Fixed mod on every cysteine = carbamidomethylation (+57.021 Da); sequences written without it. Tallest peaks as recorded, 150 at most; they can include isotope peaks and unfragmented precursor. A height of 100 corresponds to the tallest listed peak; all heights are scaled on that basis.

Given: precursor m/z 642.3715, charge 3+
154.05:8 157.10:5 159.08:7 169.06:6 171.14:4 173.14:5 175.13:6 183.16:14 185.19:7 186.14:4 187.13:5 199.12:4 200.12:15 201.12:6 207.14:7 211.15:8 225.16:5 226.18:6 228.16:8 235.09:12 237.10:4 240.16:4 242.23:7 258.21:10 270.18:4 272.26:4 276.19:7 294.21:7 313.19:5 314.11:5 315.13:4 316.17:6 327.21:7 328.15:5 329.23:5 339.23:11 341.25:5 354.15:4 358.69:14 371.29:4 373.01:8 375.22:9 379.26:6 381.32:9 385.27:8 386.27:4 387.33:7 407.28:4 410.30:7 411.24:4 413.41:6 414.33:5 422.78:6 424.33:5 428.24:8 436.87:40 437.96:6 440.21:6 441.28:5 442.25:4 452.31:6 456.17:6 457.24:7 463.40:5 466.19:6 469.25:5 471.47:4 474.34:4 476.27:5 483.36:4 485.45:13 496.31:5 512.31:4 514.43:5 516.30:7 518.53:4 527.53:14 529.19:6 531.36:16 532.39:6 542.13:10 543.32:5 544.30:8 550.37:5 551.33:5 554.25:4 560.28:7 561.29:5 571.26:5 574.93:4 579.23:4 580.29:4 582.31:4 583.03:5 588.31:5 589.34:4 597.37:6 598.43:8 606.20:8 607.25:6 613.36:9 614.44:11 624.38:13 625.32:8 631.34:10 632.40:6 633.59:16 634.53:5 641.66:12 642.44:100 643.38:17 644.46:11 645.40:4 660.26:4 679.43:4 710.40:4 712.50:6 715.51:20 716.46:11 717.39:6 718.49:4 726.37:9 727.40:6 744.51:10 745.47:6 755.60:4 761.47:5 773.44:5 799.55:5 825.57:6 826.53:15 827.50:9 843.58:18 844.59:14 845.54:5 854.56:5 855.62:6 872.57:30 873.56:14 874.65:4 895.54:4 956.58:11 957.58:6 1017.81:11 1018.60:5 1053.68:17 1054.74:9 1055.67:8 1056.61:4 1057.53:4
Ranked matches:
1. VGHLHSLQPLQAIGVVEK - secure
Mods: none; Formula: C87H145N25O24; Error: +1.7 ppm; Backbone bonds with an ion: 15 of 17; Protein: Uncharacterized protein (Tb09.160.0410, Q38G00); Location: 21-38; Order not shown by the fragments: V1-G2, E17-K18
Fragment matches: b8^2 436.87, b8 872.57, y7 715.51, y8 843.58, y10 1053.68, y5 531.36, y8-NH3 826.53, b8 isotope 873.56, y10^2 527.53, b9^2 485.45, y7 isotope 716.46, y6 644.46, y9 956.58, b6 631.34, b7 744.51, y2-H2O 258.21, y3 375.22, b14^2 or b7-H2O 726.37, y8-NH3 isotope 827.50, b6-H2O 613.36, y10 isotope 1054.74, b5 544.30, y2 276.19, b3 294.21, b7 isotope 745.47, y5 isotope 532.39, y9 isotope 957.58, b2 157.10, b8-H2O 854.56, y6 isotope 645.40, y4 474.34, b4 407.28

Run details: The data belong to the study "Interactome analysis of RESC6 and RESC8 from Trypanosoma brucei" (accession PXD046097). The sample is from Trypanosoma brucei. Sample conditions: strain: procyclic form 29-13; material: mitochondrial extract; extract: streptavidin pulldown of biotinylated proteins; genotype: RESC6-TurboID, RESC14 RNAi. Protease for the digest: trypsin. Data were collected with HCD fragmentation on Orbitrap Fusion Lumos. MS2 resolution: low (0.5 m/z tolerance).